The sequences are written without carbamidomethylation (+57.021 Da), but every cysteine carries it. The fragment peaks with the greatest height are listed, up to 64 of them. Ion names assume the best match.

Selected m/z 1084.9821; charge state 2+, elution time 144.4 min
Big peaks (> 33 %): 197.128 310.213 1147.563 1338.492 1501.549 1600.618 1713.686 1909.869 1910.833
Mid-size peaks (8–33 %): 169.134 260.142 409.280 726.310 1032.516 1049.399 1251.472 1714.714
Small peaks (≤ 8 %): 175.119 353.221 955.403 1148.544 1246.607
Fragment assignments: y1 (175.12) | y5 (726.31) | y7 (1049.40) | y9 (1251.47) | y10 (1338.49) | y11 (1501.55) | y12 (1600.62) | y13 (1713.69) | y15(2+) (955.40) | b2 (260.14) | int PV-CO (169.13) | int PV (197.13) | int PVI (310.21) | int PVIV (409.28)
Ranked matches:
#1 MKPVIVYSSDYCPYCMR, 99%
Molecular formula: C95H145N23O27S4 | Monoisotopic mass: 2167.9563 Da | Precursor mass error: -3.1 ppm | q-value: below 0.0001 | From protein: Glutaredoxin (grxC, Q88CX6) | Protein positions: 1-17 | Observed mass: 2167.950 Da

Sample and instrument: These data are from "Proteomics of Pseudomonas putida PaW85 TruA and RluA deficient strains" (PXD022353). The sample was obtained from Pseudomonas putida KT2440. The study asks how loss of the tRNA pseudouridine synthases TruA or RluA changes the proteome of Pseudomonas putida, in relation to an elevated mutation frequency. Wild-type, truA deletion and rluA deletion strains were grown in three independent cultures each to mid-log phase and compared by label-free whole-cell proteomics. Sample conditions: strain: PaW85 (KT2440 isogenic); material: whole cells; genotype: truA deletion; medium: M9 glucose + casamino acids; time: mid-log phase. Digestion: trypsin. The data come from LTQ Orbitrap XL.